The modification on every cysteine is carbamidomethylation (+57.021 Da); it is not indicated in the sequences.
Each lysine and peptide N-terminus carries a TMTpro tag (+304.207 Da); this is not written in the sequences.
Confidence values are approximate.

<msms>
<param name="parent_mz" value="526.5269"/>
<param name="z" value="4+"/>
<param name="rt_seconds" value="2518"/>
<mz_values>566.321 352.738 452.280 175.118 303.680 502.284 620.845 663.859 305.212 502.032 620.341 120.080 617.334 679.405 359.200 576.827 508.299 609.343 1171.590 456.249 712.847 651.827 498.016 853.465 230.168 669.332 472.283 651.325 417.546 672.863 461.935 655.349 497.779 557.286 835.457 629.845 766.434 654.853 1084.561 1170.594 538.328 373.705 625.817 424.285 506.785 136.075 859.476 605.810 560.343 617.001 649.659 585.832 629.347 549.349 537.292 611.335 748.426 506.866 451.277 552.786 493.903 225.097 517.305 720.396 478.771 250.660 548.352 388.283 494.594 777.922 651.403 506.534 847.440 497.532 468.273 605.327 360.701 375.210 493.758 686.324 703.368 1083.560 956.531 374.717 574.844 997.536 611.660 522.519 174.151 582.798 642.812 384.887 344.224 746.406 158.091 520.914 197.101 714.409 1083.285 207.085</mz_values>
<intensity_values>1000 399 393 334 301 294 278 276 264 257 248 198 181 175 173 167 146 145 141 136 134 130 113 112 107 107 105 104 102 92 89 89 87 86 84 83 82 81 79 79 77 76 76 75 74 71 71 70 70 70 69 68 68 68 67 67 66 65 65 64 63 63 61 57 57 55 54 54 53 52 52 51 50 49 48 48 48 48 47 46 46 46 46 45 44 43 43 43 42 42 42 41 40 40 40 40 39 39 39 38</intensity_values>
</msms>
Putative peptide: FNISSHNQS[Phospho]PKR
Est. probability: 0.50
Not ruled out: FNLSSHNQS[Phospho]PKR (confidence 0.50)
Leucine and isoleucine cannot be told apart here.
Precursor neutral mass: 2102.078 Da
Ion assignments for the leading candidate:
y1: 175.118
y3 2+: 352.738
y6 2+: 557.286
y7 2+: 625.817
y7 3+: 417.546
y8 2+: 669.332
y9 2+: 712.847
b1: 452.280
b2: 566.321
b3: 679.405
b4: 766.434
b5: 853.465
b7 2+: 552.786
y1-NH3: 158.091
y3-NH3 2+: 344.224
y5-H3PO4 2+: 451.277
y6-H3PO4 2+: 508.299
y7-H3PO4 2+: 576.827
y8-H3PO4 2+: 620.341
y9-H3PO4 2+: 663.859
y10-H3PO4 2+: 720.396
b4-H2O: 748.426
b5-H2O: 835.457
b9-H3PO4 2+: 651.325
a1: 424.285
a2: 538.328
a3: 651.403
precursor-H3PO4 4+: 502.032
int. SH-CO: 197.101
int. SH-H2O: 207.085
int. SH: 225.097
imm F: 120.080
whole tag: 305.212
precursor-H3PO4 4+ M+1: 502.284
y8-H3PO4 2+ M+1: 620.845
b9-H3PO4 2+ M+1: 651.827

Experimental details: The study's record names Homo sapiens and Bos taurus. Sample details: strain: Expi293; material: cell line tryptic peptides; treatment: pooled quench conditions; extract: phosphopeptide enriched (Zr IMAC); pooled channels: Tris, hydroxylamine, methylamine quench. The proteins were cleaved with trypsin. Instrument: Orbitrap Ascend; fragmentation: HCD.